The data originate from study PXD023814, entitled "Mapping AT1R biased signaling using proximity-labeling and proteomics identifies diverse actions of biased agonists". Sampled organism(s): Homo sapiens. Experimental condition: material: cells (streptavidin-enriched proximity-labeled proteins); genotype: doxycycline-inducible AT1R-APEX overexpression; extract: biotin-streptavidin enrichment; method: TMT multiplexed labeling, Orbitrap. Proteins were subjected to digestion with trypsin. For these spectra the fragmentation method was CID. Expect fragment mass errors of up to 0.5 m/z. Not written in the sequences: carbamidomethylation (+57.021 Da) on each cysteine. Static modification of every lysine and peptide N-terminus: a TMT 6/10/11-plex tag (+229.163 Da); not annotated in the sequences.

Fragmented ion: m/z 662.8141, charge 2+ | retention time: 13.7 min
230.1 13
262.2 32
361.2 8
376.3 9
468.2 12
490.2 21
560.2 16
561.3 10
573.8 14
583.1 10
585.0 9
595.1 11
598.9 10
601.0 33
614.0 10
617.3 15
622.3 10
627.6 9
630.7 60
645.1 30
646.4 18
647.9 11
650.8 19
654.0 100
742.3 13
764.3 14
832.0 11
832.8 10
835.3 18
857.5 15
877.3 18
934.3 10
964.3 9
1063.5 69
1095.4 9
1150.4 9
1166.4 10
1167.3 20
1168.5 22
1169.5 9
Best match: MENCLGESR
Conf.: 99%
PTMs: only the fixed ones
Error: +1.7 ppm
Share of listed intensity explained: 42%
Cleavages seen: 7 of 8
Source protein: LIM domain and actin-binding protein 1 (LIMA1, Q9UHB6)
Position in protein: 161-169
Precursor neutral mass: 1323.614 Da
Marked peaks:
654.0	precursor-18(2+)
1063.5	b7
262.2	y2
490.2	b2
877.3	b5
835.3	y7
764.3	b4
561.3	y5
934.3	b6
964.3	y8
1150.4	b8
361.2	b1 or y6(2+)